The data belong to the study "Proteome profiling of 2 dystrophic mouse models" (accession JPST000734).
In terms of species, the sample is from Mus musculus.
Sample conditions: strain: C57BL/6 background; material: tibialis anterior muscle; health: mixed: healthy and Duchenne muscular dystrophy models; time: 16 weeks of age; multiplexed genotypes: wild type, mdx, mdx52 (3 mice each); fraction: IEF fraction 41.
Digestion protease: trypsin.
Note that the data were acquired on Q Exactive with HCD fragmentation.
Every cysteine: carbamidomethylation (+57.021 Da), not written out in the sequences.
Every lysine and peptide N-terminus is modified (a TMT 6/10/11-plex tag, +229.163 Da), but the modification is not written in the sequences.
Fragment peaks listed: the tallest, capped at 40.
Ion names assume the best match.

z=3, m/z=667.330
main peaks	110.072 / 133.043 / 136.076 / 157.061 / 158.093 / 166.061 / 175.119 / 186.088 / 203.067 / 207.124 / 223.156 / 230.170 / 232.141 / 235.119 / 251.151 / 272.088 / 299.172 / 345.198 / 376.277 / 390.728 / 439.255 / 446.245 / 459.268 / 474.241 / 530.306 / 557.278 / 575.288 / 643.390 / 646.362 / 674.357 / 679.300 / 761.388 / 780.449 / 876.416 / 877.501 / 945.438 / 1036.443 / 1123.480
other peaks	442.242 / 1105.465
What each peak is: 175.119 = y1 +R, 232.141 = y2 +G, 459.268 = y4 +NI, 530.306 = y5 +A, 643.390 = y6 +I, 780.449 = y7 +H, 390.728 = y7++, 877.501 = y8 +P, 439.255 = y8++, 345.198 = b1 +D, 474.241 = b2 +E, 575.288 = b3 +T, 674.357 = b4 +V, 761.388 = b5 +S, 876.416 = b6 +D, 1036.443 = b7 +C, 1123.480 = b8 +S, 679.300 = b10++ +PH, 158.093 = y1-NH3, 442.242 = y4-NH3, 557.278 = b3-H2O, 1105.465 = b8-H2O, 446.245 = a2, 646.362 = a4, 186.088 = int AN, 203.067 = int SD, 207.124 = int PH-CO, 223.156 = int HI-CO, 235.119 = int PH, 251.151 = int HI, 299.172 = int IAN, 110.072 = immonium H, 133.043 = immonium C(cam), 230.170 = intact tag
Plausible peptides:
1. DETVSDCSPHIANIGR | high, 99%
PTMs: only the fixed ones; Matched intensity: 93%; Protein match: F-actin-capping protein subunit beta (Capzb, P47757); Neutral mass: 1998.968 Da